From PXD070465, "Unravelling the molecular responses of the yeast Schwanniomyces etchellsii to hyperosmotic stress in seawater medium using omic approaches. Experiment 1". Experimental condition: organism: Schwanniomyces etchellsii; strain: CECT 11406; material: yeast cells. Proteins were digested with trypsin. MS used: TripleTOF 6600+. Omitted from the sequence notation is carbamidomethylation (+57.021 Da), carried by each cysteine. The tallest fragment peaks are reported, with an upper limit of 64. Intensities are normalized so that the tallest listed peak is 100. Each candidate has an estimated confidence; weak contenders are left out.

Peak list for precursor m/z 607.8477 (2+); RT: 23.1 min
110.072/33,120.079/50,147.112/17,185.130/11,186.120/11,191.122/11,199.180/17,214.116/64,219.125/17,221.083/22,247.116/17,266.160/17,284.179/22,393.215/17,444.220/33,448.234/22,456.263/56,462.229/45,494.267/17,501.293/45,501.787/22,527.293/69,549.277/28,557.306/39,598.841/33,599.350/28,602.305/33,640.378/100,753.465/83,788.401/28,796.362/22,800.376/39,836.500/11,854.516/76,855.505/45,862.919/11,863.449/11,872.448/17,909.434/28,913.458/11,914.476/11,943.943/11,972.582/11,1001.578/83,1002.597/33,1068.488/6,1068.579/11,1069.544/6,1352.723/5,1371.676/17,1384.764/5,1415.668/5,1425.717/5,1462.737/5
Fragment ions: y1 (147.112); y4 (456.263); y5 (527.293); y6 (640.378); y7 (753.465); y8 (854.516); y9 (1001.578); y9^2+ (501.293); b3 (214.116); b5 (462.229); b11 (1068.579); y2-H2O (266.160); y8-H2O (836.500); b5-H2O (444.220); b6-H2O (557.306); a3 (186.120); precursor-H2O^2+ (598.841); int(LA) (185.130); Imm-H (110.072); Imm-F (120.079)
Possible sequences:
#1 GGVFTILATAHK (confidence 0.99)
Elemental formula: C56H91N15O15 | Precursor mass error: -0.9 ppm | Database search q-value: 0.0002 | Measured neutral mass: 1213.681 Da